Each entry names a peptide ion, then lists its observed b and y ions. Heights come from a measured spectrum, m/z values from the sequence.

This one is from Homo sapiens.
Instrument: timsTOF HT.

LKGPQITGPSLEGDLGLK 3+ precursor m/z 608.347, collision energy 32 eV
<pre>
1092.641	27 "b11"
1085.584	23 "y11"
979.557	15 "b10"
931.509	26 "y9"
855.475	100 "y17^2+"
844.477	42 "y8"
795.472	33 "b8"
731.393	19 "y7"
639.856	52 "b13^2+"
637.403	29 "b6"
611.346	38 "b12^2+"
602.351	25 "y6"
593.819	58 "y12^2+"
545.329	38 "y5"
543.295	84 "y11^2+"
524.319	20 "b5"
514.785	75 "y10^2+"
490.282	33 "b10^2+"
430.302	50 "y4"
422.742	40 "y8^2+"
398.240	29 "b8^2+"
366.200	31 "y7^2+"
</pre>

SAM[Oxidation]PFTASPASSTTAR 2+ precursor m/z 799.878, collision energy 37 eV
<pre>
1293.643	36 "y13"
1049.522	35 "y11"
948.474	28 "y10"
877.437	30 "y9"
809.350	30 "b8"
790.405	60 "y8"
722.318	100 "b7"
651.281	47 "b6"
550.233	81 "b5"
535.283	52 "y5"
</pre>

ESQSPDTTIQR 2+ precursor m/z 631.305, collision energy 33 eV
<pre>
1045.527	26 "y9"
959.432	100 "b9"
917.469	27 "y8"
830.437	52 "y7"
745.300	41 "b7"
733.384	24 "y6"
618.357	19 "y5"
529.225	33 "b5"
517.309	41 "y4"
432.173	50 "b4"
416.262	34 "y3"
345.140	25 "b3"
</pre>

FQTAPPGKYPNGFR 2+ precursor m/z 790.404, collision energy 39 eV
<pre>
1304.675	23 "y12"
1203.627	30 "y11"
1132.590	35 "y10"
1035.537	54 "y9"
938.484	35 "y8"
881.463	24 "y7"
753.368	20 "y6"
642.325	43 "b6"
590.305	32 "y5"
448.219	72 "b4"
379.209	30 "y3"
377.182	100 "b3"
276.134	62 "b2"
</pre>